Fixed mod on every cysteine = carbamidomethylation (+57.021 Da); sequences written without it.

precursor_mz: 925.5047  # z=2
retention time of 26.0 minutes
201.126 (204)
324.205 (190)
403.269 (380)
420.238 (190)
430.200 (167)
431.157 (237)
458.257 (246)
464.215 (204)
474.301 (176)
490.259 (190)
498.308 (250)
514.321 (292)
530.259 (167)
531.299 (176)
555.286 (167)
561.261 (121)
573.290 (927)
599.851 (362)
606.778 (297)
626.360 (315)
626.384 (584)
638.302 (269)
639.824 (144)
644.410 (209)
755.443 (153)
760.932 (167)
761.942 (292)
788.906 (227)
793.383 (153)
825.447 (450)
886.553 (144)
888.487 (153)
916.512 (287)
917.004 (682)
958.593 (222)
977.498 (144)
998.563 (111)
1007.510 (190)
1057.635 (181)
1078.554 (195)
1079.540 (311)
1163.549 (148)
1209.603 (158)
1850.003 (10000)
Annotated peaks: y4 at 403.269 | y5 +A at 474.301 | y7 +LG at 644.410 | y11 at 1057.635 | y15++ at 760.932 | y16++ +E at 825.447 | b2 +TV at 201.126 | b4 +EK at 458.257 | b5 +D at 573.290 | b7 +GY at 793.383 | b10 +TAL at 1078.554 | y8-NH3 at 755.443 | b5-H2O at 555.286 | precursor-H2O++ at 916.512 | precursor-NH3++ at 917.004 | precursor at 1850.003 | int KDGY at 464.215
Top hit: TVEKDGYTALQLGAGAKK (0.99)
Monoisotopic mass: 1848.9945 Da; Precursor error: +0.2 ppm; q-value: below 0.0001; Protein match: Large ribosomal subunit protein uL3 (rplC, Q9A8V3)

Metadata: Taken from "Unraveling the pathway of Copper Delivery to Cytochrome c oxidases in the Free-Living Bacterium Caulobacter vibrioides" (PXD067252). Species sampled: Caulobacter vibrioides NA1000. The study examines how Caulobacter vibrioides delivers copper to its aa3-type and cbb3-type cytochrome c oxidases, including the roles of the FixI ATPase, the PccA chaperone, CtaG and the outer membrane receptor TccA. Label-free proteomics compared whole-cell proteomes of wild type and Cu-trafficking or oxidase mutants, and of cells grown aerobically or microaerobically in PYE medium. The proteins were cleaved with trypsin. Acquisition was done on timsTOF Pro.